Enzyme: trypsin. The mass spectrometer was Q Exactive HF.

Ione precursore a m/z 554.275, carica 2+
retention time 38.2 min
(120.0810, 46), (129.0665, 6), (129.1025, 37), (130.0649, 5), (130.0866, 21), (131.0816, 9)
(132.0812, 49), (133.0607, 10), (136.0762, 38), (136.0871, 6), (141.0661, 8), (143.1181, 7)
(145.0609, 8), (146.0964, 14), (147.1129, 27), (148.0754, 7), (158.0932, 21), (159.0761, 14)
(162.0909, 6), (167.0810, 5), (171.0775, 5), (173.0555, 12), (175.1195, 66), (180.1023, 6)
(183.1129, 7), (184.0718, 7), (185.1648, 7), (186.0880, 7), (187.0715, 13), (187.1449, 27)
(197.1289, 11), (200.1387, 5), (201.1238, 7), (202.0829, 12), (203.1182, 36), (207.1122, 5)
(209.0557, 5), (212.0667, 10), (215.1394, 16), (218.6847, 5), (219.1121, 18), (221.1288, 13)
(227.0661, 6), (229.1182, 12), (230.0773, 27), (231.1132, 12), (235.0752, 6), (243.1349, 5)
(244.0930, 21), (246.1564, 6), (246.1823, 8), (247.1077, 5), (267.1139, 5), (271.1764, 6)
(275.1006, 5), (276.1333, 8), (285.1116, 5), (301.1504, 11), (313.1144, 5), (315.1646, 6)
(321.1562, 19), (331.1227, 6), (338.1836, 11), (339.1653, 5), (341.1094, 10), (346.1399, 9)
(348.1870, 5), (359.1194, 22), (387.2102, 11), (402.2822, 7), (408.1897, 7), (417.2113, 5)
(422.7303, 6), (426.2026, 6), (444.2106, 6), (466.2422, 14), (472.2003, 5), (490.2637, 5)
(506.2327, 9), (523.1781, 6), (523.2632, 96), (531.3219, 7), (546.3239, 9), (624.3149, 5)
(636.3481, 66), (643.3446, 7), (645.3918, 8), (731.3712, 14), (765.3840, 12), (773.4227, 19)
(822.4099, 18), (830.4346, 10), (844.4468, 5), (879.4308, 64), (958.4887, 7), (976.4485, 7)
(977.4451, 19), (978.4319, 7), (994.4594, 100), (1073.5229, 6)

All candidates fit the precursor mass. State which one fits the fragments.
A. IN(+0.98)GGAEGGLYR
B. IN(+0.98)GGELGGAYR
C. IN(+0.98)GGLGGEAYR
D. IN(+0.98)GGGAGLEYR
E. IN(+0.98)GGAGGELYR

The peptide is IN(+0.98)GGELGGAYR (B). In terms of matched b and y ions, the counts are 7 for A, 11 for B, 7 for C, 7 for D and 7 for E.

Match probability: 99%
What each peak is:
  129.0665 internal GA
  136.0762 Imm-Y
  145.0609 internal N(+0.98)G-CO
  158.0932 y1-NH3
  159.0761 internal GE-CO
  173.0555 internal N(+0.98)G
  175.1195 y1
  186.0880 internal GGA
  187.0715 internal GE
  201.1238 a2
  215.1394 internal EL-CO
  229.1182 b2
  230.0773 internal N(+0.98)GG
  243.1349 internal EL
  244.0930 internal GGE
  321.1562 y2-NH3
  338.1836 y2
  359.1194 internal N(+0.98)GGE
  444.2106 a5
  466.2422 y4
  472.2003 b5
  506.2327 y5-NH3
  523.2632 y5
  636.3481 y6
  765.3840 y7
  822.4099 y8
  879.4308 y9
  976.4485 y10-H2O
  977.4451 y10-NH3
  994.4594 y10